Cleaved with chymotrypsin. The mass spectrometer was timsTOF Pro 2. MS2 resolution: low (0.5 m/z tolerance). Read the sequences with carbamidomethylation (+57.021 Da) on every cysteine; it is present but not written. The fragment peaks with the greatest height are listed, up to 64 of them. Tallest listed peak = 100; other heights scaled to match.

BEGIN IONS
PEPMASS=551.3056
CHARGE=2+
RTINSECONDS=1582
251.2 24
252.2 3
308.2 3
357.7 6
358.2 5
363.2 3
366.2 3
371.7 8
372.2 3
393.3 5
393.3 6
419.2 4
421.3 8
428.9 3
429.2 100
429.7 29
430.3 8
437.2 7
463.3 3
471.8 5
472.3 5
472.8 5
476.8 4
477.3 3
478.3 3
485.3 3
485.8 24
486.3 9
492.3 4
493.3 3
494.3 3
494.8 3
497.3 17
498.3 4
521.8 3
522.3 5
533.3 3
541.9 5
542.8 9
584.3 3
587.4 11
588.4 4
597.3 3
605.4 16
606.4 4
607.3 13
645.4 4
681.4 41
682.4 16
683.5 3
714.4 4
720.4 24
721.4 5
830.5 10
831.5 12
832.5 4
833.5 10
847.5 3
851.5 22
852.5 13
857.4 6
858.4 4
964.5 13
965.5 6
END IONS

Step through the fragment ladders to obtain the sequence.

Neutral precursor mass: 1100.597 Da, from m/z 551.3056 at charge 2+.

y series from the C-terminal end, starting value H2O + H+ (19.018):
y 497.3: +478.3 = a stretch of undetermined residues
y 584.3: +87.0 = S
y 681.4: +97.1 = P
y 851.5: +170.1 = maybe A + V, or G + L/I; order not shown
y 964.5: +113.0 = L/I
From the final y ion to the full peptide (MH+): 137.1 = H

b ladder, read from the N-terminal end, beginning with a proton (1.007):
b2 251.2: +250.2 = maybe H + L/I, or S + Y; order not shown
b3 308.2: +57.0 = G
b4 421.3: +113.1 = L/I
b6 605.4: +184.1 = maybe A + L/I, or P + S; order not shown
b8 857.4: +252.0 = maybe D + H; order not shown
MH+ minus water minus the last b ion: 226.2 = maybe E + P, or L/I + L/I; order not shown

What the steps support is HLGLPS{252.0}{226.2}; they leave the rest open. L stands for leucine or isoleucine, which have the same mass.

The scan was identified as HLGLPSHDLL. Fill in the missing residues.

Gap 252.0 -> HD (252.086)
Gap 226.2 -> LL (226.168)
Total: 1100.598 Da calculated, 1100.597 Da from the precursor.

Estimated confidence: 0.99
What each peak is:
497.3,y4
584.3,y5
681.4,y6
851.5,y8
964.5,y9
251.2,b2
308.2,b3
421.3,b4
605.4,b6
857.4,b8
429.2,b8^2
485.8,b9^2
833.5,y8-H2O
587.4,b6-H2O
393.3,a4
714.4,a7
498.3,y4+i
588.4,b6-H2O+i
606.4,b6+i
682.4,y6+i
852.5,y8+i
858.4,b8+i
965.5,y9+i